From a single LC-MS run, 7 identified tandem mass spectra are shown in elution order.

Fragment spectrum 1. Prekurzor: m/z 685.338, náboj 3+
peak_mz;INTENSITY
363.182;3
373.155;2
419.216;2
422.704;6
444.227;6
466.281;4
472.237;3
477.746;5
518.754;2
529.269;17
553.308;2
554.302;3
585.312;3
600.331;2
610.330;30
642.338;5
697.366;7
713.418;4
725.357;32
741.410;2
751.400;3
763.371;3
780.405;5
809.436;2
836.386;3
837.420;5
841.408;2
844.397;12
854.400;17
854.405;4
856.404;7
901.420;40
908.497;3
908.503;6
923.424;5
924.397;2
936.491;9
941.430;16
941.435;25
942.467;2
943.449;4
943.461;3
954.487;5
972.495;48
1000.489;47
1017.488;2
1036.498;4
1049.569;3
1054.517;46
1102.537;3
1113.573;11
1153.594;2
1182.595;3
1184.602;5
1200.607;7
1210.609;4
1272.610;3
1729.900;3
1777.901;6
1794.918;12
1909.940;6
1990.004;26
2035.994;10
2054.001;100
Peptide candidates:
  GSDLRPAM(ox)GVLSEDGSYKR [99%]
Chemical formula: C85H140N26O31S; Matched intensity: 78%; Bonds covered: 13 of 18; From protein: DNA-directed RNA polymerase subunit beta' (rpoC, Q9AAU1); Measured neutral mass: 2052.992 Da
Labelled peaks: 466.281 y3 +YKR, 553.308 y4 +S, 610.330 y5 +G, 725.357 y6 +D, 363.182 y6++, 854.400 y7 +E, 941.430 y8 +S, 1054.517 y9 +L, 1153.594 y10 +V, 1210.609 y11 +G, 763.371 y14++ +PAM(ox), 1794.918 y16 +LR, 1909.940 y17 +D, 529.269 b5, 697.366 b7 +PA, 844.397 b8 +M(ox), 422.704 b8++, 901.420 b9 +G, 1000.489 b10 +V, 1113.573 b11 +L, 1200.607 b12 +S, 836.386 y7-H2O, 923.424 y8-H2O, 924.397 y8-NH3, 1036.498 y9-H2O, 518.754 y9-H2O++, 1777.901 y16-NH3, 780.405 b8-CH4SO, 837.420 b9-CH4SO, 936.491 b10-CH4SO, 1049.569 b11-CH4SO, 1182.595 b12-H2O, 972.495 a10, 2054.001 parent, 373.155 PAM(ox)G internal, 472.237 RPAM(ox) internal

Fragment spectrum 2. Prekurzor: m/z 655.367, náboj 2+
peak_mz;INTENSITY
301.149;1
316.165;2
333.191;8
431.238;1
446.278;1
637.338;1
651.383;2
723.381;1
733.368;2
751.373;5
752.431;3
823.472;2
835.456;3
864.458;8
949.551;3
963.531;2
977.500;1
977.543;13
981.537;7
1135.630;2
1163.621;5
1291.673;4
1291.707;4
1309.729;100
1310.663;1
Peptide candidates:
  RYGVTSSLIWK [90%]
Chemical formula: C61H96N16O16; Matched intensity: 83%; Bonds covered: 4 of 10; From protein: TonB-dependent receptor (CCNA_00210, A0A0H3C4Q2); Measured neutral mass: 1308.719 Da
Labelled peaks: 333.191 y2 +WK, 446.278 y3 +I, 751.373 b7, 864.458 b8 +L, 977.543 b9 +I, 1163.621 b10 +W, 316.165 y2-NH3, 733.368 b7-H2O, 723.381 a7, 949.551 a9, 1135.630 a10, 1309.729 parent

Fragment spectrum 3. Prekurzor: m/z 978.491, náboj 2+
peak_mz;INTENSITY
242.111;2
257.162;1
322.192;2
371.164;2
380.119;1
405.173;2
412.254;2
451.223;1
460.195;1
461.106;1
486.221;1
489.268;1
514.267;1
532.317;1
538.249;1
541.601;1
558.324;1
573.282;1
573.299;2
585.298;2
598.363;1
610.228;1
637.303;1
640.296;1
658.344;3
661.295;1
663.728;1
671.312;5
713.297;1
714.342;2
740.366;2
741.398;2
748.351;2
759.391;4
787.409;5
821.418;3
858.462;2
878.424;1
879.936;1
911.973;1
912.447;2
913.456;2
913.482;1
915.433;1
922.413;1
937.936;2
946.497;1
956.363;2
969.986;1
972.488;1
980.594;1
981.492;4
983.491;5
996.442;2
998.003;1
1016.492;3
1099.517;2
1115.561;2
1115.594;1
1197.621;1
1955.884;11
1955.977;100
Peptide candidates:
  TVDKESVVDAQIGYEFR [90%]
Chemical formula: C86H134N22O30; Matched intensity: 59%; Bonds covered: 9 of 16; From protein: TonB-dependent maltose outer membrane transporter malA (malA, A0A0H3C8W8); Measured neutral mass: 1954.967 Da
Labelled peaks: 322.192 y2 +FR, 451.223 y3 +E, 671.312 y5 +GY, 912.447 y7 +QI, 983.491 y8 +A, 878.424 y15++, 573.282 b5, 759.391 b7 +SV, 858.462 b8 +V, 748.351 y13-NH3++, 969.986 parent-NH3++, 1955.977 parent, 913.456 y7 iso1

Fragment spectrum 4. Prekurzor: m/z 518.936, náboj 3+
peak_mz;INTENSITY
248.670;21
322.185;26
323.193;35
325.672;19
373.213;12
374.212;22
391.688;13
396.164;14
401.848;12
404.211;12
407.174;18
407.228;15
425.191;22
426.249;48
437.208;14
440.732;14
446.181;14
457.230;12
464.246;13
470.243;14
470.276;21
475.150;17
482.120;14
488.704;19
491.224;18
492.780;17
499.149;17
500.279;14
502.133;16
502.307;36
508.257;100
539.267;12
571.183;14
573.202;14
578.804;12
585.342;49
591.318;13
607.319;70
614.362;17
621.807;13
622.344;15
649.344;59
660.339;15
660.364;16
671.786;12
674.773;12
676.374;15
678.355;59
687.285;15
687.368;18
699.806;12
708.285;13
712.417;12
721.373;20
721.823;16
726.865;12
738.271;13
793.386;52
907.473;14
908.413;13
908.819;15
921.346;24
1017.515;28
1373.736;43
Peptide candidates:
  KPYLM(ox)IDAVADFR [99%]
Chemical formula: C71H111N17O20S; Matched intensity: 37%; Bonds covered: 8 of 12; From protein: Deoxyhypusine synthase-like protein (CC_0359, Q9AB72); Measured neutral mass: 1553.786 Da
Labelled peaks: 322.185 y2 +FR, 437.208 y3 +D, 508.257 y4 +A, 607.319 y5 +V, 678.355 y6 +A, 793.386 y7 +D, 502.307 b4, 649.344 b5 +M(ox), 491.224 y4-NH3, 660.339 y6-H2O, 585.342 b5-CH4SO, 374.212 LM(ox)I internal

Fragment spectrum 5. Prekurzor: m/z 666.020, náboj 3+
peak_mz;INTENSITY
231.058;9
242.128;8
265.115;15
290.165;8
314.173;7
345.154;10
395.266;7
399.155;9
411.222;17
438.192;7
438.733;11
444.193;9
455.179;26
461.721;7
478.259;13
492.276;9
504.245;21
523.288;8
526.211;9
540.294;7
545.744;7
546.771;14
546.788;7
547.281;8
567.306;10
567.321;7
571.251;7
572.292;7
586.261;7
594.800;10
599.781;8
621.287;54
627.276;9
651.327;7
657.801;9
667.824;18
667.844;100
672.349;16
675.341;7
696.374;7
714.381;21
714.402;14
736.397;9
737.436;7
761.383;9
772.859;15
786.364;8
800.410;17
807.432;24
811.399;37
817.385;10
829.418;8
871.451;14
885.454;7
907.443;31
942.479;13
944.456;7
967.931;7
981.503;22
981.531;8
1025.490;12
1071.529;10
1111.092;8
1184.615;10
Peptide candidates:
  ILIIEDDLEAAGAM(ox)AHGLK [90%]
Chemical formula: C87H146N22O29S; Matched intensity: 10%; Bonds covered: 7 of 18; From protein: Two-component response regulator (CCNA_02845, A0A0H3CD88); Measured neutral mass: 1995.038 Da
Labelled peaks: 672.349 y6, 800.410 y8 +GA, 871.451 y9 +A, 942.479 y10 +A, 1071.529 y11 +E, 1184.615 y12 +L, 885.454 y17++

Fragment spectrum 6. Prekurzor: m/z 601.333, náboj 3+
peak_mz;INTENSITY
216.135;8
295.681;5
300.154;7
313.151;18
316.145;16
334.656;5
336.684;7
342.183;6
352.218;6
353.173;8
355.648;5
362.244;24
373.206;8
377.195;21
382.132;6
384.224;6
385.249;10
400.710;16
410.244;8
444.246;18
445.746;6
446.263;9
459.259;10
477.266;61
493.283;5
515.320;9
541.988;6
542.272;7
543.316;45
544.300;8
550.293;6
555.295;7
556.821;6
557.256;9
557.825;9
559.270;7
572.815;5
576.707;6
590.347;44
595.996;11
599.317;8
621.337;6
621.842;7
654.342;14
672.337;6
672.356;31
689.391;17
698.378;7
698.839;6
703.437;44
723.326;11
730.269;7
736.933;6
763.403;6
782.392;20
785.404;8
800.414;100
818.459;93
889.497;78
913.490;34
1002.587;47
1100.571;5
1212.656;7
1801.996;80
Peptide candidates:
  KSDLVEQLADLIDSKK [99%]
Chemical formula: C78H136N20O28; Matched intensity: 76%; Bonds covered: 11 of 15; From protein: DNA topoisomerase 4 subunit A (parC, O54478); Measured neutral mass: 1800.977 Da
Labelled peaks: 362.244 y3 +SKK, 477.266 y4 +D, 590.347 y5 +I, 295.681 y5++, 703.437 y6 +L, 352.218 y6++, 818.459 y7 +D, 889.497 y8 +A, 1002.587 y9 +L, 216.135 b2 +KS, 444.246 b4 +DL, 543.316 b5 +V, 672.356 b6 +E, 336.684 b6++, 800.414 b7 +Q, 400.710 b7++, 913.490 b8 +L, 550.293 b10++ +AD, 1212.656 b11 +L, 459.259 y4-H2O, 493.283 y9-NH3++, 556.821 y10-H2O++, 621.337 y11-H2O++, 621.842 y11-NH3++, 313.151 b3-H2O, 654.342 b6-H2O, 782.392 b7-H2O, 515.320 a5, 1801.996 parent, 300.154 LAD internal

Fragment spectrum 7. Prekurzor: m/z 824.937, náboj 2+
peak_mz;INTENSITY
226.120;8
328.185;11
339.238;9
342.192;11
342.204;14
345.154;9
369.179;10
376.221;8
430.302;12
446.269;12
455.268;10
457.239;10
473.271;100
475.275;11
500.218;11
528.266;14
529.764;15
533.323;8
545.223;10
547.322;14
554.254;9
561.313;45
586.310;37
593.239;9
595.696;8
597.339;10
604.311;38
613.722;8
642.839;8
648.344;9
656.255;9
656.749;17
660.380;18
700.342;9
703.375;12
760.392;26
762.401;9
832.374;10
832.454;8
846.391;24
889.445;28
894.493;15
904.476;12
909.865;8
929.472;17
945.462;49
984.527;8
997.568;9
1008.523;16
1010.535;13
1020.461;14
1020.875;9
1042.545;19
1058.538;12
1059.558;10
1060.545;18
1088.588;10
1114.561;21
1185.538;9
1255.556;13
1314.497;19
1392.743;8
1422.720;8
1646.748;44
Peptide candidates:
  LIDADLNSFVWLSR [90%]
Chemical formula: C76H117N19O22; Matched intensity: 13%; Bonds covered: 7 of 13; From protein: Cytochrome b (CCNA_00506, A0A0H3C607); Measured neutral mass: 1647.859 Da
Labelled peaks: 561.313 y4, 660.380 y5 +V, 894.493 y7 +SF, 1008.523 y8 +N, 1422.720 y12, 342.204 b3 +LID, 528.266 b5 +AD

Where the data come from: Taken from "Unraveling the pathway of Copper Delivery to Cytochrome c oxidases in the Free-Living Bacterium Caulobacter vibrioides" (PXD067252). Organism(s): Caulobacter vibrioides NA1000. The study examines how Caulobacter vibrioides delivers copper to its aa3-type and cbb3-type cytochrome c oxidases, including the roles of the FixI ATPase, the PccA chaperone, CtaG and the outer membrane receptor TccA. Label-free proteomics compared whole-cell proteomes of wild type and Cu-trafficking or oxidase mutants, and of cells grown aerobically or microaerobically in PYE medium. The sample: strain: NA1000; material: whole cells. The protease here was trypsin. Mass spectrometer used: timsTOF Pro.